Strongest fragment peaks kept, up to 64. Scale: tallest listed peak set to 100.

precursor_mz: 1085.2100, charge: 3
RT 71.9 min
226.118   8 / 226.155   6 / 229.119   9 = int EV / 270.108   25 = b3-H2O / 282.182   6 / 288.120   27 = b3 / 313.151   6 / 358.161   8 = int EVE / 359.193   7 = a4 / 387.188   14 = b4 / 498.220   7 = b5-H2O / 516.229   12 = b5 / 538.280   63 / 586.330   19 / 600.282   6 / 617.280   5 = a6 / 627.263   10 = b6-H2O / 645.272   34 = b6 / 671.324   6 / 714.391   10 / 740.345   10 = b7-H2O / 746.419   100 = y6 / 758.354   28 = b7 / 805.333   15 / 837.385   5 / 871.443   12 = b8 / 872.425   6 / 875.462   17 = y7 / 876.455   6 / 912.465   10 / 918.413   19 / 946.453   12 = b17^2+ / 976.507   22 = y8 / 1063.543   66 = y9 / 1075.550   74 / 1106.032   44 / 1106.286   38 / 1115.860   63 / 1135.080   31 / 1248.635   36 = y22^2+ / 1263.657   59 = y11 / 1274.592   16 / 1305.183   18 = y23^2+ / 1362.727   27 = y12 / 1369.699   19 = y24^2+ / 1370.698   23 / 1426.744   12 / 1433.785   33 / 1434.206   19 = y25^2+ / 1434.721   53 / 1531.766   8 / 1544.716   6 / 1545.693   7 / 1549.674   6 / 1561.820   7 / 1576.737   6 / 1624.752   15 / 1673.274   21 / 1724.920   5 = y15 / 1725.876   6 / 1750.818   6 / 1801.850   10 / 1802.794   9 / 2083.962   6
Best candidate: ASEVEEILDGNDEKYKAVSISTEPPTYLR, 99%
Modifications: none
Chemical formula: C142H225N35O52
Theoretical neutral mass: 3252.6038 Da
Intensity explained: 47%
Bond coverage: 13 of 28
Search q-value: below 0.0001
Protein match: SWI/SNF-related matrix-associated actin-dependent regulator of chromatin subfamily B member 1 (Smarcb1, Q9Z0H3)
Protein positions: 93-121
Neutral mass: 3252.608 Da
Residues the ladder does not order: A1-E3, D9-K14, Y15-A17, S19-I20, P24-R29

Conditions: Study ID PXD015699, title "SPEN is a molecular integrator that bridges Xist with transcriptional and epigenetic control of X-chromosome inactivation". Sample origin: Mus musculus. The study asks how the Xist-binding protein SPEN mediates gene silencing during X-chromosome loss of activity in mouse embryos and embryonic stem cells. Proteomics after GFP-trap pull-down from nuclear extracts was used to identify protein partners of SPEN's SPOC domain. Sample conditions: material: nuclear extract; extract: GFP-trap immunoprecipitate. Digestion was done with trypsin. Which instrument and fragmentation? Q Exactive HF-X and HCD.